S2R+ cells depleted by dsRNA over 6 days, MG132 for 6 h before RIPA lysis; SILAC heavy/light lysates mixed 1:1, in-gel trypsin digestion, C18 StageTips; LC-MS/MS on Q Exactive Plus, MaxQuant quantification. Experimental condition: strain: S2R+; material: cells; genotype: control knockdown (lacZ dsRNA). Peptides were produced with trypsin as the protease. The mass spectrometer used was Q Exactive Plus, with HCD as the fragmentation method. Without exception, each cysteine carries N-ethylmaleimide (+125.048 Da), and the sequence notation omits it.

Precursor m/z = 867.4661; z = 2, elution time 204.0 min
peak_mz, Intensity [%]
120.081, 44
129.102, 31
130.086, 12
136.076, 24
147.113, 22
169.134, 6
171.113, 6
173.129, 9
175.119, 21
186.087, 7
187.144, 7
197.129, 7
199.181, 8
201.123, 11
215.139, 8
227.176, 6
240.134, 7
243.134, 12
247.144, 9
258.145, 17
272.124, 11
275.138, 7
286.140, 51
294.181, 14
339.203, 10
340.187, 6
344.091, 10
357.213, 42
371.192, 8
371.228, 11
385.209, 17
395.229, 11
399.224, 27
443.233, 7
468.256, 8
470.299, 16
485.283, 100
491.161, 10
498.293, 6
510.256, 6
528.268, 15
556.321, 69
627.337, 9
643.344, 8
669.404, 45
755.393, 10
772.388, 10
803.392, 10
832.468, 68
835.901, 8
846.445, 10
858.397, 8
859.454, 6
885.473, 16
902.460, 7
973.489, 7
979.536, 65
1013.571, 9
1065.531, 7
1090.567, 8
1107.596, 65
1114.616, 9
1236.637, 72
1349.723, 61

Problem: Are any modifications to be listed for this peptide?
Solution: Yes. Present: deamidation on N2.

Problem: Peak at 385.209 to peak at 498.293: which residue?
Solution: The gap amounts to 113.084; the matching residue is leucine or isoleucine (L/I) at residue mass 113.084.

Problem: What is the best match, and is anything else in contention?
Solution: VN[+0.9840]GILEQFYLAPNVR
Conf.: 98%

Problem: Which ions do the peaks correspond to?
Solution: {"175.119": "y1+ +R", "485.283": "y4+ +PNV", "556.321": "y5+ +A", "669.404": "y6+ +L", "832.468": "y7+ +Y", "979.536": "y8+ +F", "1107.596": "y9+ +Q", "1236.637": "y10+ +E", "1349.723": "y11+ +L", "272.124": "b3+ +VN[+0.9840]G", "385.209": "b4+ +I", "498.293": "b5+ +L", "627.337": "b6+ +E", "755.393": "b7+ +Q", "902.460": "b8+ +F", "1065.531": "b9+ +Y", "468.256": "y4-NH3+", "1090.567": "y9-NH3+", "357.213": "a4+", "470.299": "a5+", "171.113": "GI internal", "199.181": "IL-CO internal", "215.139": "LE-CO internal", "227.176": "IL internal", "243.134": "LE internal", "286.140": "N[+0.9840]GI internal", "371.192": "LEQ internal", "399.224": "N[+0.9840]GIL internal", "120.081": "Imm-F", "136.076": "Imm-Y"}

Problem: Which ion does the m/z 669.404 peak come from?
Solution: m/z 669.404: y6+, the last 6 residues (LAPNVR), charge 1+.

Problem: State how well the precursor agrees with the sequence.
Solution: The m/z should be 867.4647 in theory, so the error is +1.6 ppm.